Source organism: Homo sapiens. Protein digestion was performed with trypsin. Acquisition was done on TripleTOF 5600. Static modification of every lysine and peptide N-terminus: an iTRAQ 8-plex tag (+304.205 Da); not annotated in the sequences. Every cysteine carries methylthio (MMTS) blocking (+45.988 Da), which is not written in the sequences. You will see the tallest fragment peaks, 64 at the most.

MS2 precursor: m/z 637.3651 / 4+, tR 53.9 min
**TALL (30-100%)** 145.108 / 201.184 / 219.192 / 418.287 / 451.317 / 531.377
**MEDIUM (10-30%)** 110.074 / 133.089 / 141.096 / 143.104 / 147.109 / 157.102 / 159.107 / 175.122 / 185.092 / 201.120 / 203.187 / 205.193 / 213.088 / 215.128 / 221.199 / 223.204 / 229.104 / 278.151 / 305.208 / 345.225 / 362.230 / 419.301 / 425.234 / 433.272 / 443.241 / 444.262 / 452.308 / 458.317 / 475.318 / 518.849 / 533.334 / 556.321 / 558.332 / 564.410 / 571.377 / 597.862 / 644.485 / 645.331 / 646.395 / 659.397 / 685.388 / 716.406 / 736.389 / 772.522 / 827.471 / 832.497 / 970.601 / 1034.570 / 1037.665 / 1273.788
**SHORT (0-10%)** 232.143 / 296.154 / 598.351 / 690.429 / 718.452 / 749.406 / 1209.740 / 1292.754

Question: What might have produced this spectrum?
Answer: LLIQVGHEPMPPTLGTNVLGR (very high)

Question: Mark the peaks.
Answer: 110.07 [imm(H)], 175.12 [y1], 232.14 [y2], 345.23 [y3], 531.38 [b2], 533.33 [b7²⁺], 558.33 [y5], 597.86 [b8²⁺], 646.40 [b9²⁺], 659.40 [y6], 716.41 [y7], 772.52 [b4]

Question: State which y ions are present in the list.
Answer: y1, y2, y3, y5, y6 and y7.

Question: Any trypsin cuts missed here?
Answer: None.